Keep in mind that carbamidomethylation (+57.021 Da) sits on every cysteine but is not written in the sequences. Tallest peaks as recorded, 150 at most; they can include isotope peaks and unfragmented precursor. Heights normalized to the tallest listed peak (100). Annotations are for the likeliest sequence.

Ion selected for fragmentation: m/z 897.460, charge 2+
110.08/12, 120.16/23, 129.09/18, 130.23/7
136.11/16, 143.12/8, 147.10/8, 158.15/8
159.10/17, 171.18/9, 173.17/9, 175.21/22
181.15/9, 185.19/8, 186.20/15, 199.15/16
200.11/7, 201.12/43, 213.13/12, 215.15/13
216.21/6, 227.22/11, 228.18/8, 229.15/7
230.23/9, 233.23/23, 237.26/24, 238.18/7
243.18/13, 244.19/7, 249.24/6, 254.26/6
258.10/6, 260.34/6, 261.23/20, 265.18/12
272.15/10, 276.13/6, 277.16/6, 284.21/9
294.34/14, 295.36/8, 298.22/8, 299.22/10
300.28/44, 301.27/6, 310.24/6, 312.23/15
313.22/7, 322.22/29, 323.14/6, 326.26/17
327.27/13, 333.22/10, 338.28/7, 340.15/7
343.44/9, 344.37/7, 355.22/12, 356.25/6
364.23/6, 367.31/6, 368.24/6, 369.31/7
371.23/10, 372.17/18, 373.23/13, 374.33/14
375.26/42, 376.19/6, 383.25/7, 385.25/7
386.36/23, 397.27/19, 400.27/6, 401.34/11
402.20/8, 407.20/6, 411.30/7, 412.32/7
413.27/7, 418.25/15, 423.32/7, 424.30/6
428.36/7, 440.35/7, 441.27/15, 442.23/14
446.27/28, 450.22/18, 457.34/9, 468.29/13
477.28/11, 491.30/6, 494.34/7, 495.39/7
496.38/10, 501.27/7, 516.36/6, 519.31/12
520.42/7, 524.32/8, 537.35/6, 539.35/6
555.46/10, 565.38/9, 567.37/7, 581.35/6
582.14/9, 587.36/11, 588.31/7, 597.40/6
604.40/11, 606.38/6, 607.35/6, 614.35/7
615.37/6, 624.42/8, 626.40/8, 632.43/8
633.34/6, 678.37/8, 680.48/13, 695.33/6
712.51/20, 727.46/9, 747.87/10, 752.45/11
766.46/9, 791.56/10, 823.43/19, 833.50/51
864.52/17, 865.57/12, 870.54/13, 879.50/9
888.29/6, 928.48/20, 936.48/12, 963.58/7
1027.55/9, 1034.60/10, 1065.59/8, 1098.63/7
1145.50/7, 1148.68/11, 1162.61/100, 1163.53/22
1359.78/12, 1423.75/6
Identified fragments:
110.08	imm H
158.15	y1-NH3
173.17	a2
175.21	y1
201.12	b2
272.15	a3
300.28	b3
371.23	b4
375.26	y3-H2O
440.35	a5
450.22	y4 or b5-H2O
468.29	b5
565.38	b6-H2O or y5
678.37	y6 or b7-H2O
712.51	y13++
791.56	y7
928.48	y8
1027.55	y9
1423.75	y13
Interpretation: AEVAPDLAVHLLDGM[Oxidation]AR
Confidence: 90%
Also possible: none found
PTMs: oxidation on M15
Formula: C77H128N22O25S
Monoisotopic mass: 1792.9142 Da
Intensity explained: 18%
Bonds covered: 8 of 16
Precursor neutral mass: 1792.905 Da
Order taken from the database: A1-E2, D6-A8, L11-A16

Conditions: Digest: trypsin. MS/MS acquired on Orbitrap Fusion Lumos. The fragment scans are low resolution (about ±0.5 m/z).